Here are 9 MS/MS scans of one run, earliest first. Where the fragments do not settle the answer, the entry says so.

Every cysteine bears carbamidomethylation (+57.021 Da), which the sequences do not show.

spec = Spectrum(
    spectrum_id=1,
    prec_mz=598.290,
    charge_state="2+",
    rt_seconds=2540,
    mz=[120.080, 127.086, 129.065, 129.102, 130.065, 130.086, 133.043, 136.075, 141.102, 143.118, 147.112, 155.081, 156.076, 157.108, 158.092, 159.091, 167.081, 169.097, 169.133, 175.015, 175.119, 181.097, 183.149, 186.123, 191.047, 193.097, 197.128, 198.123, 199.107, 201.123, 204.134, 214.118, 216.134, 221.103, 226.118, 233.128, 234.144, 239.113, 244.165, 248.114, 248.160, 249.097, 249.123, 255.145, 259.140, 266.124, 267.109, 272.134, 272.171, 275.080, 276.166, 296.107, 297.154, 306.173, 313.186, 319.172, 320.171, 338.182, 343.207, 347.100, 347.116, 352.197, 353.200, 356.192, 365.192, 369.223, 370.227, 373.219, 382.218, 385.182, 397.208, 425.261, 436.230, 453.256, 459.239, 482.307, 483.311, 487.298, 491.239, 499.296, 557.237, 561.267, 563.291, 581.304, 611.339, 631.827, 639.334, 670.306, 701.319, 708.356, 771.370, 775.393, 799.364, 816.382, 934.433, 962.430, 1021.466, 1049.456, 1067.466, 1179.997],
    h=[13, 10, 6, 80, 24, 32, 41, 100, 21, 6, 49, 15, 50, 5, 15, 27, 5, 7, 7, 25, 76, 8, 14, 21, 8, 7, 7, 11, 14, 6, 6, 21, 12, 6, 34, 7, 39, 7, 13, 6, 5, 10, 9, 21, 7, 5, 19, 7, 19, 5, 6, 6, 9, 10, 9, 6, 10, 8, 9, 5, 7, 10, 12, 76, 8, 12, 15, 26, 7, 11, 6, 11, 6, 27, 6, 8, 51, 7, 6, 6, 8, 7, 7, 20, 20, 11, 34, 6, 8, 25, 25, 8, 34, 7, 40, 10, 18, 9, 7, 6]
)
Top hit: (+26.02)-RAQAWCYSK - 45%
Explained peaks: 136.08 (immonium Y); 129.10 (y1-H2O); 147.11 (y1); 133.04 (immonium C(cam)); 934.43 (a7); 234.14 (y2); 799.36 (b6); 639.33 (b5); 130.09 (y1-NH3); 159.09 (immonium W); 453.26 (b4); 771.37 (a6); 611.34 (a5); 1021.47 (a8); 216.13 (y2-H2O); 425.26 (a4); 962.43 (b7); 320.17 (b5²⁺); 1049.46 (b8); 365.19 (b3-NH3); 557.24 (y4); 382.22 (b3); 436.23 (b4-NH3); 397.21 (y3)

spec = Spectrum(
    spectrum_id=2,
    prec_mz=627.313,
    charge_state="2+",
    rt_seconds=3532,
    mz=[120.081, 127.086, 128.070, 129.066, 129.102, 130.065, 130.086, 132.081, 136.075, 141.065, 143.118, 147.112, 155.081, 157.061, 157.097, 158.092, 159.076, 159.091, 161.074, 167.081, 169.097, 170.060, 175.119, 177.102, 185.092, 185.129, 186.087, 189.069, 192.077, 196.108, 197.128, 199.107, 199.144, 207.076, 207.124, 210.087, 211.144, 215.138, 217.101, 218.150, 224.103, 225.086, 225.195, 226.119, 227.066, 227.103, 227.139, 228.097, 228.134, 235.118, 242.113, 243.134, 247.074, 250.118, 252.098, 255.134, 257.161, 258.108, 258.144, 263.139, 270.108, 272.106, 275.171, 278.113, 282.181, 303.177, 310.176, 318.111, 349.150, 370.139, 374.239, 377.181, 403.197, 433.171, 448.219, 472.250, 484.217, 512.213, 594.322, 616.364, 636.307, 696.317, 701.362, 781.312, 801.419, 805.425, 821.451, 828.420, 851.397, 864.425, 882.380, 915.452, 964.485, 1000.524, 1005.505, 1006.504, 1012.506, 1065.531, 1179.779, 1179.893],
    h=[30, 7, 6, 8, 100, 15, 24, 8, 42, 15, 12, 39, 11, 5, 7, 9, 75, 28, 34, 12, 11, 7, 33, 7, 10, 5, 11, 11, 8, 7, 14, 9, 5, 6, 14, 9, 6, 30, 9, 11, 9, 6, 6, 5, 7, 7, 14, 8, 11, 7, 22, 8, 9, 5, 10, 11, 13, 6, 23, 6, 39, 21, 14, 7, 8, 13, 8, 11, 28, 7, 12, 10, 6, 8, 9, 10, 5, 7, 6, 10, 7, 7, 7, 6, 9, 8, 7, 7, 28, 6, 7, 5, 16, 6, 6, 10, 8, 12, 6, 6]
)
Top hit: (+26.02)-DQYANYVVQK - 85%
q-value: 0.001
Explained peaks: 129.10 (y1-H2O); 136.08 (immonium Y); 270.11 (b2); 147.11 (y1); 130.09 (y1-NH3); 258.14 (y2-NH3); 242.11 (a2); 275.17 (y2); 257.16 (y2-H2O); 374.24 (y3); 252.10 (b2-H2O); 310.18 (y5-NH3²⁺); 433.17 (b3); 821.45 (y7); 781.31 (b6)

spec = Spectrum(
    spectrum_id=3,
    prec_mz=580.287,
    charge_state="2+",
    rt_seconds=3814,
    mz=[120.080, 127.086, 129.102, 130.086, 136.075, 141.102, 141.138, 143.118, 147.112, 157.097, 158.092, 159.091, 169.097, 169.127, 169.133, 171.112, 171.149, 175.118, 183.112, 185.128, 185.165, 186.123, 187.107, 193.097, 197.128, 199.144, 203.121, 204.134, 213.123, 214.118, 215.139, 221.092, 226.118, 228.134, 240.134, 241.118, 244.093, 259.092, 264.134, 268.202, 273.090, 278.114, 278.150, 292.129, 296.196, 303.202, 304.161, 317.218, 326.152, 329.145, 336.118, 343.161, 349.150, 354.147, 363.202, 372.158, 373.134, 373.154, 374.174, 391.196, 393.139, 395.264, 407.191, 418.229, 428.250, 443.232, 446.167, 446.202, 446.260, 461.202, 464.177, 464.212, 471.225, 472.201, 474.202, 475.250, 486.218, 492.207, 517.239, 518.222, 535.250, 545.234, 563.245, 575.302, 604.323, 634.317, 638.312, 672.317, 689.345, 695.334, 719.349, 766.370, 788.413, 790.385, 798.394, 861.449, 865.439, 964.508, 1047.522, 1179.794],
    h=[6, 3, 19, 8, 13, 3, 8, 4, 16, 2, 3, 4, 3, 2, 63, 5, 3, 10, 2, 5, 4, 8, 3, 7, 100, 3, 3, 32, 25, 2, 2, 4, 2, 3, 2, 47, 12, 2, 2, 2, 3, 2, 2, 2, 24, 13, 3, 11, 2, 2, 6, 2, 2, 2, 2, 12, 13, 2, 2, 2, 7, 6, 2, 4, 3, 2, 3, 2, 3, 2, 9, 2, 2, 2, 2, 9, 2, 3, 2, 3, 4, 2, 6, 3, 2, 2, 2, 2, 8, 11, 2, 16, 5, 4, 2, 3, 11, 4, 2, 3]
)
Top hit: (+26.02)-VDMVNEEIGK - 85%
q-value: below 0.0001
Explained peaks: 241.12 (b2); 204.13 (y2); 213.12 (a2); 129.10 (y1-H2O); 147.11 (y1); 373.13 (NEE internal); 372.16 (b3); 317.22 (y3); 130.09 (y1-NH3); 689.35 (y6); 186.12 (y2-H2O); 788.41 (y7); 187.11 (y2-NH3); 575.30 (y5); 446.26 (y4); 428.25 (y4-H2O); 471.23 (b4); 343.16 (VNE internal); 474.20 (MVNE internal); 486.22 (NEEI internal); 672.32 (y6-NH3); 443.23 (a4); 472.20 (VNEE internal); 354.15 (b3-H2O)

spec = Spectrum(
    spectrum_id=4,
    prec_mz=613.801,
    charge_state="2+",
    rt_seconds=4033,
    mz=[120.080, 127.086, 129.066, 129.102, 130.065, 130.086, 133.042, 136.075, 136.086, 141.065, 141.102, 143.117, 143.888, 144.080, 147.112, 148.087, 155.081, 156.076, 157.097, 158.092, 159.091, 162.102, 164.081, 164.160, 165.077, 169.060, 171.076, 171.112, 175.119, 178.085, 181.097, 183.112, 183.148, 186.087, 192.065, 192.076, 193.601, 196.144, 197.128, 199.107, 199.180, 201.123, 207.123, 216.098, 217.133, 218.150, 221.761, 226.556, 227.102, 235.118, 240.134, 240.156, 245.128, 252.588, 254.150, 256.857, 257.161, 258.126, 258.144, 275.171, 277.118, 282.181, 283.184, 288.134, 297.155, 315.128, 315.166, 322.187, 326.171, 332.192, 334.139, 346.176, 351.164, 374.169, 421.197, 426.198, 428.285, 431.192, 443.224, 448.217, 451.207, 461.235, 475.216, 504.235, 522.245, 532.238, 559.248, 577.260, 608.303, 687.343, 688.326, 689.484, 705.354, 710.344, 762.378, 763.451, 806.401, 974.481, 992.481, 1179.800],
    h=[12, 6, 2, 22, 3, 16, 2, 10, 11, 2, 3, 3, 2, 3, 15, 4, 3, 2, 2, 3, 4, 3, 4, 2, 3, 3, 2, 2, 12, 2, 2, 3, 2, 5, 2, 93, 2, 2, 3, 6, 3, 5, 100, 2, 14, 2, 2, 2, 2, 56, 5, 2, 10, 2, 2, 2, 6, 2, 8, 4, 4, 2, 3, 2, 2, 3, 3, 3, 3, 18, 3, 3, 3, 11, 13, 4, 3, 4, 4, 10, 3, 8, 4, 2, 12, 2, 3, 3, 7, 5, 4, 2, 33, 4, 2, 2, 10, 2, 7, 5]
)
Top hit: (+26.02)-AHWTPFEGQK - 90%
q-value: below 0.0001
Explained peaks: 207.12 (a2); 235.12 (b2); 705.35 (y6); 129.10 (y1-H2O); 332.19 (y3); 130.09 (y1-NH3); 147.11 (y1); 217.13 (PF-CO internal); 421.20 (b3); 120.08 (immonium F); 522.25 (b4); 374.17 (PFE internal); 245.13 (PF internal); 806.40 (y7); 461.24 (y4); 258.14 (y2-NH3); 608.30 (y5); 992.48 (y8); 257.16 (y2-H2O); 199.11 (TP internal); 186.09 (GQ internal); 687.34 (y6-H2O); 431.19 (PFEG internal); 688.33 (y6-NH3); 159.09 (immonium W); 277.12 (FE internal); 275.17 (y2); 443.22 (y4-H2O); 475.22 (TPFE internal); 315.17 (y3-NH3); 315.13 (EGQ internal); 346.18 (TPF internal); 559.25 (PFEGQ internal); 158.09 (GQ-CO internal); 334.14 (FEG internal); 288.13 (WT internal); 171.11 (TP-CO internal); 181.10 (TP-H2O internal); 532.24 (b9-NH3²⁺); 504.24 (b4-H2O)

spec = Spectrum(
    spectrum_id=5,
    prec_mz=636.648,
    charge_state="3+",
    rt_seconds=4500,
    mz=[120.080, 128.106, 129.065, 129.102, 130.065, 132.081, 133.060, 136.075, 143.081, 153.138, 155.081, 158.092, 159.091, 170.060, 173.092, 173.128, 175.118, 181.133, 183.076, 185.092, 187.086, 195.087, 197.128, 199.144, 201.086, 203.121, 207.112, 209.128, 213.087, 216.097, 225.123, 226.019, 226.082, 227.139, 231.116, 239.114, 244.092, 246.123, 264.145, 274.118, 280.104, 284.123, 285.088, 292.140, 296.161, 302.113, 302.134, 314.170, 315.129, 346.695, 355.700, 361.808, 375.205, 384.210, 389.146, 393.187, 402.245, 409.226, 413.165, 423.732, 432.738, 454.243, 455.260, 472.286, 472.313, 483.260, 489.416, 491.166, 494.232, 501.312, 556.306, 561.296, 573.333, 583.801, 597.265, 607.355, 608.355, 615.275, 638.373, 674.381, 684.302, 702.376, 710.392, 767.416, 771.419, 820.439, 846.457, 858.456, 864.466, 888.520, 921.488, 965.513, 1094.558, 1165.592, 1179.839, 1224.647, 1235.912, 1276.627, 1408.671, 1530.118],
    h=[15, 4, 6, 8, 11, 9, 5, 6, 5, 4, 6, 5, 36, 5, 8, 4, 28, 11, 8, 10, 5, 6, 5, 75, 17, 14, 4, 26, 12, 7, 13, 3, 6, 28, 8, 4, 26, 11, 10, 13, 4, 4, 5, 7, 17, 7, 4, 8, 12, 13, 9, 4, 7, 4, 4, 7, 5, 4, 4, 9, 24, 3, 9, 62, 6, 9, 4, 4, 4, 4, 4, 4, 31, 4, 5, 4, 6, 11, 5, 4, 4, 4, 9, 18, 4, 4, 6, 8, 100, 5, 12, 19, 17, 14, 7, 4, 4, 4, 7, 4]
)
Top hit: (+26.02)-LSSWDQAETPGHTPSLR - 85%
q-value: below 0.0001
Explained peaks: 864.47 (y8); 199.14 (a2); 472.29 (y4); 159.09 (immonium W); 573.33 (y5); 175.12 (y1); 227.14 (b2); 209.13 (b2-H2O); 244.09 (DQ internal); 432.74 (y8²⁺); 965.51 (y9); 767.42 (y7); 1094.56 (y10); 296.16 (b3-H2O); 201.09 (AE internal); 1165.59 (y11); 346.70 (y6-H2O²⁺); 274.12 (SW internal); 315.13 (DQA internal); 246.12 (SW-CO internal); 615.28 (b5); 185.09 (PS internal); 710.39 (y6); 355.70 (y6²⁺); 455.26 (y4-NH3); 423.73 (y8-H2O²⁺); 483.26 (y9²⁺); 173.09 (AE-CO internal); 183.08 (AE-H2O internal); 314.17 (b3); 393.19 (TPGH internal); 292.14 (PGH internal); 302.11 (WD internal); 375.21 (y7-H2O²⁺); 216.10 (DQ-CO internal); 1408.67 (y13); 846.46 (y8-H2O); 155.08 (PG internal); 195.09 (GH internal); 597.27 (b5-H2O); 158.09 (y1-NH3); 1276.63 (y12-NH3); 239.11 (HT internal); 284.12 (AET-H2O internal); 389.15 (SWD internal); 384.21 (y7²⁺); 302.13 (AET internal); 556.31 (y5-NH3)

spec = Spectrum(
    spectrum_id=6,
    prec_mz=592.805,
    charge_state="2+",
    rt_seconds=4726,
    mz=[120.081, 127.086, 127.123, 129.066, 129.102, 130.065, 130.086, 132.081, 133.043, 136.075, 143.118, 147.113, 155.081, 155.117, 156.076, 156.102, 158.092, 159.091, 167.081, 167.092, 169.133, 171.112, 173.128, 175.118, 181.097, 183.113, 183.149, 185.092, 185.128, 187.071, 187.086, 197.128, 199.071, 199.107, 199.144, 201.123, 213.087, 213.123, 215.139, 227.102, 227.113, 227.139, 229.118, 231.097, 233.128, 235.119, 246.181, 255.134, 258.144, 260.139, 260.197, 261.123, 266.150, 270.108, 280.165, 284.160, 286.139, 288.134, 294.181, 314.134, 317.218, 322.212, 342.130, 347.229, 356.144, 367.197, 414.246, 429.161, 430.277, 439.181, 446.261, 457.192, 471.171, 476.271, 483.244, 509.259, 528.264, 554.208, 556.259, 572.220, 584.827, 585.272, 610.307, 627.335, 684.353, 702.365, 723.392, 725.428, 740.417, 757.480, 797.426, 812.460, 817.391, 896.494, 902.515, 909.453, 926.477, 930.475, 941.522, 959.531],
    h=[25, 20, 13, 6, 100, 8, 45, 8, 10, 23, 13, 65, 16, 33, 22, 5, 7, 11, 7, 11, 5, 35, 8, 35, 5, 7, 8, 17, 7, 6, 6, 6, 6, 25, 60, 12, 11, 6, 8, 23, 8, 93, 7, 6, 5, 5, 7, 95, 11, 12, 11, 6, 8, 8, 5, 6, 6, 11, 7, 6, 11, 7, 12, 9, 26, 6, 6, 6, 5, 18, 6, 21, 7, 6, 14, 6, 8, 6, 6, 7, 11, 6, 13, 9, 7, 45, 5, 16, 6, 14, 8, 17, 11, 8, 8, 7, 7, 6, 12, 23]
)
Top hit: (+26.02)-IDIDPEETVK - 85%
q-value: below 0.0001
Explained peaks: 129.10 (y1-H2O); 255.13 (b2); 227.14 (a2); 147.11 (y1); 702.37 (y6); 130.09 (y1-NH3); 356.14 (PEE internal); 457.19 (PEET internal); 483.24 (b4); 342.13 (DPE internal); 817.39 (y7); 347.23 (y3); 246.18 (y2); 471.17 (DPEE internal); 684.35 (y6-H2O); 556.26 (PEETV internal); 930.48 (y8); 476.27 (y4)

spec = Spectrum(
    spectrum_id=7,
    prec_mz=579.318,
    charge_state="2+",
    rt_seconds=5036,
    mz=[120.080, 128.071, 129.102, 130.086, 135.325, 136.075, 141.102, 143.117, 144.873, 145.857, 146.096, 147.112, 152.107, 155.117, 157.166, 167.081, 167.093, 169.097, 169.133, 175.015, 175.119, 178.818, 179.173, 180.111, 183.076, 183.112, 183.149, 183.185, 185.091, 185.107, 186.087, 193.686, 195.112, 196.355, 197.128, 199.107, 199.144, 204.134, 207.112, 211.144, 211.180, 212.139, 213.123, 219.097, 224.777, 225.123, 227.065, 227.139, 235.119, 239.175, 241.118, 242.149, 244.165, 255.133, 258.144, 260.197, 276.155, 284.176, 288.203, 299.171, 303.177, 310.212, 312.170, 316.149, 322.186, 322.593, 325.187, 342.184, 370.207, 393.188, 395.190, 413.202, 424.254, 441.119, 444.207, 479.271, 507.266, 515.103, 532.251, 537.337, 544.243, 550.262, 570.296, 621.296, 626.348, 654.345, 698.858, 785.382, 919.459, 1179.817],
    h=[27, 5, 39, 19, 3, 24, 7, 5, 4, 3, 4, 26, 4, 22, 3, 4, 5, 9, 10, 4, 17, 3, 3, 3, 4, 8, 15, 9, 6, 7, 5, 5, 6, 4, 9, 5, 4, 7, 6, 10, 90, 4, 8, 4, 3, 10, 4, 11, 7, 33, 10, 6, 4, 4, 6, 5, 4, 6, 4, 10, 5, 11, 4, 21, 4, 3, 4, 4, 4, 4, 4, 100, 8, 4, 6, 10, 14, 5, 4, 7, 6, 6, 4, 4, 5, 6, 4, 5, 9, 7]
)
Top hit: (+26.02)-VLANLAHPPAE - 90%
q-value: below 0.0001
Explained peaks: 413.20 (y4); 211.18 (a2); 239.18 (b2); 316.15 (y3); 310.21 (b3); 299.17 (LAN internal); 919.46 (y9); 424.25 (b4); 537.34 (b5); 550.26 (y5); 532.25 (y5-H2O); 370.21 (ANLA internal); 219.10 (y2); 621.30 (y6); 322.19 (LAH internal); 395.19 (y4-H2O)

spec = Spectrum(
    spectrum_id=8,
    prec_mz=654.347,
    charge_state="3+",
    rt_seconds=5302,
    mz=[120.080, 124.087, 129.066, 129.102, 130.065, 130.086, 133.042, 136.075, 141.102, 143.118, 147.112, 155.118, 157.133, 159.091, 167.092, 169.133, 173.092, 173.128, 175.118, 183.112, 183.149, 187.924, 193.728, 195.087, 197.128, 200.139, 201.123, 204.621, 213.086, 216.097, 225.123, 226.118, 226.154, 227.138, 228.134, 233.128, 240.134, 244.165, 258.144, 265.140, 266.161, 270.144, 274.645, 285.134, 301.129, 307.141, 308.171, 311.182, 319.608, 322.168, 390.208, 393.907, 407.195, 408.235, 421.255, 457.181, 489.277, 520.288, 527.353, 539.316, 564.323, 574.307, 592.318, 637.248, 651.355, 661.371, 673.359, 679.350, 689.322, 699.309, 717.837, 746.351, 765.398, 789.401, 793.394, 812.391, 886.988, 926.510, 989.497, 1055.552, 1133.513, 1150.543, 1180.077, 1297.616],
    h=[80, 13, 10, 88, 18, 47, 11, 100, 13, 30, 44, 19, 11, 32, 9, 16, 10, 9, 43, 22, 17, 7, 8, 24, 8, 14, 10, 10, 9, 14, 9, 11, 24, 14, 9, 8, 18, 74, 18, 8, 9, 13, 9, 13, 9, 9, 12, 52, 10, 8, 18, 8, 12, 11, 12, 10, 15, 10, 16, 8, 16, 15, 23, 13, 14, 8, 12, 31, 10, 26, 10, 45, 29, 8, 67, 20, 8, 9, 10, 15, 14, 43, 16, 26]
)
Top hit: (+26.02)-RGAPPSSNIEDFHGLLPK - 85%
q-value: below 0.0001
Explained peaks: 129.10 (y1-H2O); 120.08 (immonium F); 244.17 (y2); 793.39 (b8); 311.18 (b3); 130.09 (y1-NH3); 746.35 (b14²⁺); 147.11 (y1); 1150.54 (b11); 679.35 (b7); 765.40 (a8); 1297.62 (b12); 226.15 (y2-H2O); 592.32 (b6); 527.35 (y5); 564.32 (a6); 574.31 (b6-H2O); 1055.55 (y9); 1133.51 (b11-NH3); 651.36 (a7); 227.14 (y2-NH3); 308.17 (HGL internal); 421.26 (HGLL internal); 408.24 (b4); 226.12 (GAP internal); 717.84 (b13²⁺); 204.62 (b4²⁺); 457.18 (DFHG internal); 926.51 (y8)

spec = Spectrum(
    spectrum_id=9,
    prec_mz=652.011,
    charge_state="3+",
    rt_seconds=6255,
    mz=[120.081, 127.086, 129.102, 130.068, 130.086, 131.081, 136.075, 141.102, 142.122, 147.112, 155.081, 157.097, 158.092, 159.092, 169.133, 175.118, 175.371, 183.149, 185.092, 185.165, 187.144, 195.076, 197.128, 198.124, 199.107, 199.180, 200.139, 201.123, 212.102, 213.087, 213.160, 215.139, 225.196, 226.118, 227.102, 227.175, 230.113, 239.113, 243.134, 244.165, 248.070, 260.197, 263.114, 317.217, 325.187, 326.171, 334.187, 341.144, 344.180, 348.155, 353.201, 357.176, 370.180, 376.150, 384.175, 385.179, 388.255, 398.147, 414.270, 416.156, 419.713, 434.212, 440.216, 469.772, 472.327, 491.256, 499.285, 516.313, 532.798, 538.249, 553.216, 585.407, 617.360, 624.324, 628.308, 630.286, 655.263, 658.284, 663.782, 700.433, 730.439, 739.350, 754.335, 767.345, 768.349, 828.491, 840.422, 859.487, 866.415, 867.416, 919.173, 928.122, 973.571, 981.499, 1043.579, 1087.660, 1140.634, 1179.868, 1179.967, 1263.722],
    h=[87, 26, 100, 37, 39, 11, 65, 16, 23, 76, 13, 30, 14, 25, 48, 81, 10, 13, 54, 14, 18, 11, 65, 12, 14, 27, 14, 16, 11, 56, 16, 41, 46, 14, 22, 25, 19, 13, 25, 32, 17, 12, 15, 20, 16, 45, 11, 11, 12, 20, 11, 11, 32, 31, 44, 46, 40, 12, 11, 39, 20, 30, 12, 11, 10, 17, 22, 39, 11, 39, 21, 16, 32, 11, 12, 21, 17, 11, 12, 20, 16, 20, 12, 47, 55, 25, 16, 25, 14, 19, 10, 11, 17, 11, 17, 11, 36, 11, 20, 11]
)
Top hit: (+26.02)-LGEPDYIPSQQDILLAR - 90%
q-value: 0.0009
Explained peaks: 175.12 (y1); 136.08 (immonium Y); 197.13 (b2); 169.13 (a2); 326.17 (b3); 538.25 (b5); 1140.63 (y10); 828.49 (y7); 700.43 (y6); 1043.58 (y9); 585.41 (y5); 158.09 (y1-NH3); 469.77 (y8-H2O²⁺); 472.33 (y4)

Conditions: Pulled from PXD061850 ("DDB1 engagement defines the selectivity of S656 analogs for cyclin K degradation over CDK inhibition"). The sample comes from Homo sapiens. The sample: strain: OCI-AML5; material: cells. Enzyme: trypsin. Note that the data were acquired on Q Exactive HF with HCD fragmentation.